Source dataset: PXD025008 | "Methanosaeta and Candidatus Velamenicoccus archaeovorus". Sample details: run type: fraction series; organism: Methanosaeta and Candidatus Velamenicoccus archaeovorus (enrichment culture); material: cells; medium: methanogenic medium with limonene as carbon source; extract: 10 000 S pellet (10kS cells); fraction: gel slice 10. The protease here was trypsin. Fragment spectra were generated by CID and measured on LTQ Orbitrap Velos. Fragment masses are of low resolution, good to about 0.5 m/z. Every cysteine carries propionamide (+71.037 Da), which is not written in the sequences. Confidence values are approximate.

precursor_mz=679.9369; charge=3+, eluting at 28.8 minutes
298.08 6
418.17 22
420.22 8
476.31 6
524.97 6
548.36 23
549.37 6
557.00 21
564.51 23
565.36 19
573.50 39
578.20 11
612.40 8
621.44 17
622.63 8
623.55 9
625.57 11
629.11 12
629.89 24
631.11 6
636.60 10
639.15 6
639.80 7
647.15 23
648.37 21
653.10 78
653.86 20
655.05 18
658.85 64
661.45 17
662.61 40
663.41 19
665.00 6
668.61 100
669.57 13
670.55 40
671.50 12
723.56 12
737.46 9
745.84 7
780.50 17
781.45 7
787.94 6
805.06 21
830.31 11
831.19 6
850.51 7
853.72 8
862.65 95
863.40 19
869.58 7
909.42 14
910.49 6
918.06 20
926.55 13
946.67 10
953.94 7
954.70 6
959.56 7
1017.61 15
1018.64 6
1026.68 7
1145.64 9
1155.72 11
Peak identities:
298.08	b2-NH3
420.22	y3
548.36	y4
549.37	y4 M+1
629.89	b9^2
723.56	y11^2
745.84	b11^2
780.50	y6
781.45	y6 M+1
805.06	y12^2
862.65	y13^2
909.42	y7
910.49	y7 M+1
926.55	y14^2
Matches:
#1 WQDYHHM(+15.99)DETMQMNR (confidence 98%)
Formula: C84H120N26O28S3
Share of listed intensity explained: 23%
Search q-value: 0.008
Precursor neutral mass: 2036.789 Da
Order not shown by the fragments: H5-D8, T10-M11, M13-R15